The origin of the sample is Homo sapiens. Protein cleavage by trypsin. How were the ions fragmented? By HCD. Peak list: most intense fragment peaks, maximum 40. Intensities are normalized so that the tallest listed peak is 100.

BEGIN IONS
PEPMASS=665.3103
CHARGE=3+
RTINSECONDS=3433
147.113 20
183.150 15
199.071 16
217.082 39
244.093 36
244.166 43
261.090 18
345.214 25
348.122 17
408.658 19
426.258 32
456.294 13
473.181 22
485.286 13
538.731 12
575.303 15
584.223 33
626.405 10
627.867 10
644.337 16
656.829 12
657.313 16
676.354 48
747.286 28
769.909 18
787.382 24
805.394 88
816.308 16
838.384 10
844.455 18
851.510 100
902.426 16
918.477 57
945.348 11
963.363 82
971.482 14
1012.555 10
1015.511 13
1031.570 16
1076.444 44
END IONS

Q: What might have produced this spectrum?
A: HC[Carbamidomethyl]ASQYSELLETTETPK
Confidence: 0.99
Other candidates: none close

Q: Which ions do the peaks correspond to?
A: 147.113 y1; 244.166 y2; 345.214 y3; 575.303 y5; 676.354 y6; 805.394 y7; 918.477 y8; 1031.570 y9; 584.223 b5; 747.286 b6; 963.363 b8; 1076.444 b9; 538.731 b9^2; 787.382 y7-H2O; 816.308 b7-H2O; 408.658 b7-H2O^2; 945.348 b8-H2O; 473.181 b8-H2O^2; 199.071 int SE-H2O; 217.082 int SE

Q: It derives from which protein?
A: Bromodomain-containing protein 8 (BRD8, Q9H0E9), residues 63 to 79.